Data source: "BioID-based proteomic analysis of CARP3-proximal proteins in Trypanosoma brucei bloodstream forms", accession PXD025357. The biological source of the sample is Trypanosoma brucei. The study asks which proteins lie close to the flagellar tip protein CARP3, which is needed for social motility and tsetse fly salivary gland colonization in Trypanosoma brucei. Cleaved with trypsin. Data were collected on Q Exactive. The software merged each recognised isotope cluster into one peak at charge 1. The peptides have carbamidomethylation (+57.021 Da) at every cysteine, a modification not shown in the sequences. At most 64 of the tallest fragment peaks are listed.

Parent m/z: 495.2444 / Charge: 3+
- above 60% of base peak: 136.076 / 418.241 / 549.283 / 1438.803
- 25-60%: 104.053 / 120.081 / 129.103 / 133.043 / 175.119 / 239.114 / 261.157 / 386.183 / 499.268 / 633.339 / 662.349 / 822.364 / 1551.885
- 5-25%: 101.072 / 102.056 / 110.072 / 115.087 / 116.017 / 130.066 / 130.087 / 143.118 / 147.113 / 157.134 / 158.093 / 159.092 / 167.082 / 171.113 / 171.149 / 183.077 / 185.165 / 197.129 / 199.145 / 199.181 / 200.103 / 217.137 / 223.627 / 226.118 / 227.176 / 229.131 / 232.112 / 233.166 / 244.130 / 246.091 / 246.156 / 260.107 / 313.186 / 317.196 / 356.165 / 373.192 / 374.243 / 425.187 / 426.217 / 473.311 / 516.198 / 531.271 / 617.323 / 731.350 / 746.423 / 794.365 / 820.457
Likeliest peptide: THFLYCIMTAAR
Certainty: confident
Alternatives: none found
Chemical formula: C66H102N18O17S2 | Cleavages seen: 9 of 11 | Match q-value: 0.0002 | From protein: Intraflagellar transport protein IFT88, putative (Tb11.55.0006, Q386Y0) | Species: Trypanosoma brucei | Neutral mass: 1482.711 Da
Fragment matches: [(175.12, "y1+ +R"), (246.16, "y2+ +A"), (317.20, "y3+ +A"), (418.24, "y4+ +T"), (549.28, "y5+ +M"), (239.11, "b2+ +TH"), (386.18, "b3+ +F"), (499.27, "b4+ +L"), (822.36, "b6+ +YC"), (158.09, "y1-NH3+"), (229.13, "y2-NH3+"), (531.27, "y5-H2O+"), (794.37, "a6+"), (226.12, "int(TAA-H2O)"), (244.13, "int(TAA)"), (104.05, "imm. M"), (110.07, "imm. H"), (120.08, "imm. F"), (133.04, "imm. C(cam)"), (136.08, "imm. Y")]